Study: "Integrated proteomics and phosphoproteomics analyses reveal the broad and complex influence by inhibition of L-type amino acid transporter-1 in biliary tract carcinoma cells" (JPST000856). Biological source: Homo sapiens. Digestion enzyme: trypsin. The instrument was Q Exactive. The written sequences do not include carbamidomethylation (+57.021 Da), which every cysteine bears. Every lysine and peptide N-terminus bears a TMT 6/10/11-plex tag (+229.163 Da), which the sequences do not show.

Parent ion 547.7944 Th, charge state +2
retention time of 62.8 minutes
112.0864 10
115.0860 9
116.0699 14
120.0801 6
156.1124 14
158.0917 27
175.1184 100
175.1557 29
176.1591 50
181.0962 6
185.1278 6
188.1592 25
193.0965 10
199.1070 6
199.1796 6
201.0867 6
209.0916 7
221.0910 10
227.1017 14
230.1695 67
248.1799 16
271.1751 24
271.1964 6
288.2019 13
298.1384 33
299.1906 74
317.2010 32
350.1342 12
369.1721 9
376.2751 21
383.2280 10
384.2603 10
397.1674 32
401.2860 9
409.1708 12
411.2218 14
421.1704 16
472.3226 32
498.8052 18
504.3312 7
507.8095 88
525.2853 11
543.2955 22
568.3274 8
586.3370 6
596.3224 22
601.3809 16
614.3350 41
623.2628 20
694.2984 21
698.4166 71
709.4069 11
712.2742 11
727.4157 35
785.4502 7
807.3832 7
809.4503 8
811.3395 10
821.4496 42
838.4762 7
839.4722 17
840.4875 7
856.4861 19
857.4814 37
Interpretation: S(+79.97)PEALLR
P(correct): 0.50
Alternatives: S(+79.97)EPALLR (confidence 0.20)
The order of two neighbouring residues is in doubt.
Neutral mass: 1093.574 Da
Peaks accounted for under the best match: 112.0864 (R-NH3 immonium) | 158.0917 (y1-NH3) | 175.1184 (y1) | 230.1695 (intact tag) | 271.1751 (y2-NH3) | 288.2019 (y2) | 298.1384 (internal PEA) | 369.1721 (a1) | 384.2603 (y3-NH3) | 397.1674 (b1) | 401.2860 (y3) | 411.2218 (internal PEAL) | 472.3226 (y4) | 498.8052 (prec-H3PO4++) | 525.2853 (b3-H3PO4) | 596.3224 (b4-H3PO4) | 623.2628 (b3) | 694.2984 (b4) | 698.4166 (y6) | 709.4069 (b5-H3PO4) | 807.3832 (b5)